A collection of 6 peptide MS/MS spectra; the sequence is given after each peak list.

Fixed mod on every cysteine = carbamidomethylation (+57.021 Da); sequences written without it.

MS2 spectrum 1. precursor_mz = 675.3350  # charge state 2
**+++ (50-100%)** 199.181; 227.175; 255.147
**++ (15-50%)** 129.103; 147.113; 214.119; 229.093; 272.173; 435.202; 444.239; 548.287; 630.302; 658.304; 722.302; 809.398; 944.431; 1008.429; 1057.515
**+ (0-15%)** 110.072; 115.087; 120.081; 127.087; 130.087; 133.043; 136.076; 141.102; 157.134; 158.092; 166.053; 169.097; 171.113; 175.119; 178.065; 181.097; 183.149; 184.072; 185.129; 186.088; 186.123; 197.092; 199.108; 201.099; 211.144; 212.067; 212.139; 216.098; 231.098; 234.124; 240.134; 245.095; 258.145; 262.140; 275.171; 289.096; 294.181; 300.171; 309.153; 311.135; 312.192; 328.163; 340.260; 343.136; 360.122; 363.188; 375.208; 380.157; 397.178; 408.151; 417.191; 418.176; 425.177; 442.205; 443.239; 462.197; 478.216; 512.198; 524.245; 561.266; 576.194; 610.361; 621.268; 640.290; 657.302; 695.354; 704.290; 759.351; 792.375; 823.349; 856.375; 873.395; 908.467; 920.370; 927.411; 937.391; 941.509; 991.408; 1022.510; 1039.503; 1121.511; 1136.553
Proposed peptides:
1) VNNNVNFICQK	99%
Chemical formula: C57H92N18O18S | Precursor error: -0.2 ppm | Bond coverage: 9 of 10
Assigned peaks: {"120.081": "imm(F)", "129.103": "y(1)-H2O", "130.087": "y(1)-NH3", "133.043": "imm(C(cam))", "147.113": "y(1)", "186.123": "a(2)", "197.092": "b(2)-NH3", "214.119": "b(2)", "258.145": "y(2)-NH3", "275.171": "y(2)", "311.135": "b(3)-NH3", "328.163": "b(3)", "343.136": "internal NNN", "417.191": "y(3)-H2O", "418.176": "y(3)-NH3", "425.177": "b(4)-NH3", "435.202": "y(3)", "442.205": "b(4)", "524.245": "b(5)-NH3", "548.287": "y(4)", "695.354": "y(5)", "792.375": "y(6)-NH3", "809.398": "y(6)", "908.467": "y(7)", "1022.510": "y(8)", "1136.553": "y(9)"}

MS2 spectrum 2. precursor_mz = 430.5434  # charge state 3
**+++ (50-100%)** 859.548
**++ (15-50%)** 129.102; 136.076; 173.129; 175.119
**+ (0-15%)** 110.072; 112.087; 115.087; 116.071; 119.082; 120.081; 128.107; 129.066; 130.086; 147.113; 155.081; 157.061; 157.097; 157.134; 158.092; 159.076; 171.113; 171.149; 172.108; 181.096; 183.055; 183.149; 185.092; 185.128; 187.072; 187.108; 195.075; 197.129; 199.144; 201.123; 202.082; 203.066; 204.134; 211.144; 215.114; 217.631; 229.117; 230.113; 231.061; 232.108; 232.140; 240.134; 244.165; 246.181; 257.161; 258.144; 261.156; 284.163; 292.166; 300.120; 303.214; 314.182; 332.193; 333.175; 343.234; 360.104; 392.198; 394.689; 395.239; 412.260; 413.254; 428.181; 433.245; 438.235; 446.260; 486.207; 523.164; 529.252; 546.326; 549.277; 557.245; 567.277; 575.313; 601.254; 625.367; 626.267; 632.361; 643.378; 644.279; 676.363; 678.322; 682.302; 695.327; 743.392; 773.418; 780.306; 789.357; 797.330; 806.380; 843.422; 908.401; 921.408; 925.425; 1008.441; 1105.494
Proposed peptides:
1) AIPSDQEDMKR	90%
Chemical formula: C52H88N16O20S | Precursor error: +0.2 ppm | Bond coverage: 9 of 10
Assigned peaks: {"112.087": "imm(R-NH3)", "157.134": "a(2)", "158.092": "y(1)-NH3", "175.119": "y(1)", "185.128": "b(2)", "217.631": "y(3)++", "303.214": "y(2)", "394.689": "y(6)-H2O++", "549.277": "y(4)", "678.322": "y(5)", "789.357": "y(6)-NH3", "806.380": "y(6)", "921.408": "y(7)", "1008.441": "y(8)", "1105.494": "y(9)"}

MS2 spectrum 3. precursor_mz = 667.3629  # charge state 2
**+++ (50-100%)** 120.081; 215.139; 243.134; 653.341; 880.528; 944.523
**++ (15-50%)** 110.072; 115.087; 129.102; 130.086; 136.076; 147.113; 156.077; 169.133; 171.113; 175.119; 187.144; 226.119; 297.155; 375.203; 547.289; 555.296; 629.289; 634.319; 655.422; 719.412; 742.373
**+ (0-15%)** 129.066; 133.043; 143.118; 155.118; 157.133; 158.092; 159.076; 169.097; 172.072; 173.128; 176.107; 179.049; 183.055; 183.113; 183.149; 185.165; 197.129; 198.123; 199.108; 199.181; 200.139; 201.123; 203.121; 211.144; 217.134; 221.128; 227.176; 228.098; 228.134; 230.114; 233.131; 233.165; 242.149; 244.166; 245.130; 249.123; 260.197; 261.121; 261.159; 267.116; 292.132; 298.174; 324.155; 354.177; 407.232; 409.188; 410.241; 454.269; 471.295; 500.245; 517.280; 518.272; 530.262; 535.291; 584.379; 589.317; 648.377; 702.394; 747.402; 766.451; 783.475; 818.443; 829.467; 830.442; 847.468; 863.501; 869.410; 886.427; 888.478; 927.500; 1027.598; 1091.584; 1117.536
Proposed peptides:
1) LEFPQAIQM[+15.9949]LK	99%
Chemical formula: C61H100N14O17S | Precursor error: +0.1 ppm | Bond coverage: 9 of 10
Assigned peaks: {"120.081": "imm(F)", "129.102": "y(1)-H2O", "130.086": "y(1)-NH3", "147.113": "y(1)", "215.139": "a(2)", "243.134": "b(2)", "260.197": "y(2)", "297.155": "internal PQA", "407.232": "y(3)", "410.241": "internal PQAI", "471.295": "y(4)-CH4SO", "517.280": "y(4)-H2O", "535.291": "y(4)", "584.379": "y(5)-CH4SO", "648.377": "y(5)", "719.412": "y(6)", "783.475": "y(7)-CH4SO", "830.442": "y(7)-NH3", "847.468": "y(7)", "880.528": "y(8)-CH4SO", "927.500": "b(8)", "944.523": "y(8)", "1027.598": "y(9)-CH4SO", "1091.584": "y(9)"}

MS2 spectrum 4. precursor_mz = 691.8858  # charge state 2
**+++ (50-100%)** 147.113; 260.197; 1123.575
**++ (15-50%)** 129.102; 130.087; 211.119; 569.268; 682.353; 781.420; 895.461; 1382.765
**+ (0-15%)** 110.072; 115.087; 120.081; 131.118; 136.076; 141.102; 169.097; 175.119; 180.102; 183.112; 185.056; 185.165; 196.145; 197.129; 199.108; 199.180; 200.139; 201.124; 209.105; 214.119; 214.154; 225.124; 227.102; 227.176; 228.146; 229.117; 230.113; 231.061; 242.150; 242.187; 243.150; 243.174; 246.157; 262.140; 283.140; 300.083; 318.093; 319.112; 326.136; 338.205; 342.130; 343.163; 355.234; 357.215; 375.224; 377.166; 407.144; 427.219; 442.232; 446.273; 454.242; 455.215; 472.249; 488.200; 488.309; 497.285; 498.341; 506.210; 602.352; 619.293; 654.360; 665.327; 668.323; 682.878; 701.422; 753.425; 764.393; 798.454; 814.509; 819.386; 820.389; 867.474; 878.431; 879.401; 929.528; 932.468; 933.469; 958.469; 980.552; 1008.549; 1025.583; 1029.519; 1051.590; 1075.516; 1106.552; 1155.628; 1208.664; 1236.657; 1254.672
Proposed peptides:
1) ARPEDIVNLDLK	99%
Chemical formula: C60H103N17O20 | Precursor error: +0.4 ppm | Bond coverage: 9 of 11
Assigned peaks: {"129.102": "y(1)-H2O", "130.087": "y(1)-NH3", "147.113": "y(1)", "199.108": "internal PE-CO", "201.124": "internal DI-CO", "211.119": "b(2)-NH3", "214.119": "internal VN", "227.102": "internal PE", "228.146": "b(2)", "229.117": "internal DI", "242.187": "y(2)-H2O", "260.197": "y(2)", "342.130": "internal PED", "343.163": "internal NLD", "357.215": "y(3)-H2O", "375.224": "y(3)", "442.232": "internal DIVN", "454.242": "b(4)", "455.215": "internal PEDI", "488.309": "y(4)", "569.268": "b(5)", "602.352": "y(5)", "654.360": "a(6)", "665.327": "b(6)-NH3", "668.323": "internal PEDIVN", "682.353": "b(6)", "682.878": "p-H2O++", "701.422": "y(6)", "753.425": "a(7)", "764.393": "b(7)-NH3", "781.420": "b(7)", "814.509": "y(7)", "867.474": "a(8)", "878.431": "b(8)-NH3", "895.461": "b(8)", "929.528": "y(8)", "980.552": "a(9)", "1008.549": "b(9)", "1106.552": "b(10)-NH3", "1123.575": "b(10)", "1155.628": "y(10)", "1208.664": "a(11)", "1236.657": "b(11)", "1382.765": "p"}

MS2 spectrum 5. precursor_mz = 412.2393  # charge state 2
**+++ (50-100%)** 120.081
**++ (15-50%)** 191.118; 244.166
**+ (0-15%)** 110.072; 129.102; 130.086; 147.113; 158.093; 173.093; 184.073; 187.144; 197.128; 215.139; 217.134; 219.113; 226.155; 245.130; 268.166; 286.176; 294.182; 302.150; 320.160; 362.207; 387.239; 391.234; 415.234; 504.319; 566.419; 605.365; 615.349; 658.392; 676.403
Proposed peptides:
1) FATLFPK	99%
Chemical formula: C42H62N8O9 | Precursor error: +0.1 ppm | Bond coverage: 6 of 6
Assigned peaks: {"120.081": "imm(F)", "129.102": "y(1)-H2O", "130.086": "y(1)-NH3", "147.113": "y(1)", "173.093": "internal AT", "187.144": "internal TL-CO", "191.118": "a(2)", "197.128": "internal TL-H2O", "215.139": "internal TL", "217.134": "internal FP-CO", "219.113": "b(2)", "226.155": "y(2)-H2O", "244.166": "y(2)", "245.130": "internal FP", "268.166": "internal ATL-H2O", "286.176": "internal ATL", "294.182": "y(5)-H2O++", "302.150": "b(3)-H2O", "320.160": "b(3)", "362.207": "internal TLF", "391.234": "y(3)", "415.234": "b(4)-H2O", "504.319": "y(4)", "605.365": "y(5)", "658.392": "y(6)-H2O", "676.403": "y(6)"}

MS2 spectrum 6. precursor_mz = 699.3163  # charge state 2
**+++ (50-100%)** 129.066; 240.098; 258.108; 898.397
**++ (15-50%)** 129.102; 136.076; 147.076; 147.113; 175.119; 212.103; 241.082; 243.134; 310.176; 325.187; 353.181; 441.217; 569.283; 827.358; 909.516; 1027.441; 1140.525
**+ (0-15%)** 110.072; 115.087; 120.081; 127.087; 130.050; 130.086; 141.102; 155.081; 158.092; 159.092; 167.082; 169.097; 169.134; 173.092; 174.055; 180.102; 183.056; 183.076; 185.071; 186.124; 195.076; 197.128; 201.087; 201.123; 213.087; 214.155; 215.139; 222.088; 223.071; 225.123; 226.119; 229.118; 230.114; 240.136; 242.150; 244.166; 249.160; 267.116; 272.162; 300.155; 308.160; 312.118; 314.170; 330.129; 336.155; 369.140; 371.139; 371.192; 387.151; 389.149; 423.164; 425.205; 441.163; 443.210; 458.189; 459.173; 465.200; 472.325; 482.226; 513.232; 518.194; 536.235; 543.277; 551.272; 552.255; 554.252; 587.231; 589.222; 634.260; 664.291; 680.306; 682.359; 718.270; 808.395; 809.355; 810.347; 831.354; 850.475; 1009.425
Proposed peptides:
1) EQLEAEEQMYK	99%
Chemical formula: C59H92N14O23S | Precursor error: +0.0 ppm | Bond coverage: 7 of 10
Assigned peaks: {"129.102": "y(1)-H2O", "130.086": "y(1)-NH3", "136.076": "imm(Y)", "147.113": "y(1)", "173.092": "internal EA-CO", "183.076": "internal EA-H2O", "201.087": "internal EA", "214.155": "internal QL-CO", "215.139": "internal LE-CO", "225.123": "internal LE-H2O", "230.114": "a(2)", "240.098": "b(2)-H2O", "241.082": "b(2)-NH3", "242.150": "internal QL", "243.134": "internal LE", "258.108": "b(2)", "310.176": "y(2)", "312.118": "internal EAE-H2O", "314.170": "internal LEA", "330.129": "internal EAE", "353.181": "b(3)-H2O", "369.140": "internal EEQ-H2O", "371.139": "internal EQM-H2O", "371.192": "b(3)", "387.151": "internal EEQ", "389.149": "internal EQM", "441.217": "y(3)", "443.210": "internal LEAE", "458.189": "internal AEEQ", "459.173": "internal EAEE", "482.226": "b(4)-H2O", "518.194": "internal EEQM", "554.252": "b(5)-NH3", "680.306": "y(5)-H2O", "809.355": "y(6)-H2O", "827.358": "y(6)", "898.397": "y(7)", "1009.425": "y(8)-H2O", "1027.441": "y(8)", "1140.525": "y(9)"}

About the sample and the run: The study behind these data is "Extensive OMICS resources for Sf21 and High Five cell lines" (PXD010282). Species in the dataset: Spodoptera frugiperda and Trichoplusia ni. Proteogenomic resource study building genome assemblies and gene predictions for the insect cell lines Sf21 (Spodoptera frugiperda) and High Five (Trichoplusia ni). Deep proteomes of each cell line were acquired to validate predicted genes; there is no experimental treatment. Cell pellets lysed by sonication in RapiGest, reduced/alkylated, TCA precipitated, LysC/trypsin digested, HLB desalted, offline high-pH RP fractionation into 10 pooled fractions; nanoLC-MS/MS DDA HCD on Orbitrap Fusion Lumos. Cleaved with trypsin. The peak lists were processed by MaxQuant, which moves fragments of known charge to their 1+ m/z.